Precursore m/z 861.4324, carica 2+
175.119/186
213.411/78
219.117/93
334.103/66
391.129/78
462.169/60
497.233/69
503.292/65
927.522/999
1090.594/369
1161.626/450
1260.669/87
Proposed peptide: AGGEM[Oxidation]VAYPVVETVQR
ID confidence: probable
Modified residues: oxidation on M5; Molecular formula: C74H120N20O25S; Theoretical neutral mass: 1720.8454 Da; Mass error: +2.8 ppm; Cleavages seen: 6 of 15; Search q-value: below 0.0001; Observed mass: 1720.850 Da
Identified fragments:
- 175.119: y1+
- 391.129: GGEM[Oxidation] internal
- 462.169: b5+
- 497.233: b6-CH4SO+
- 503.292: y4+
- 927.522: y8+
- 1090.594: y9+
- 1161.626: y10+

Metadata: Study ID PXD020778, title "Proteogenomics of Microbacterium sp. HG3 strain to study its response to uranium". Derived from Microbacterium sp. Experimental condition: strain: HG3. Enzymatic digestion was performed using trypsin. Measured on Q Exactive HF.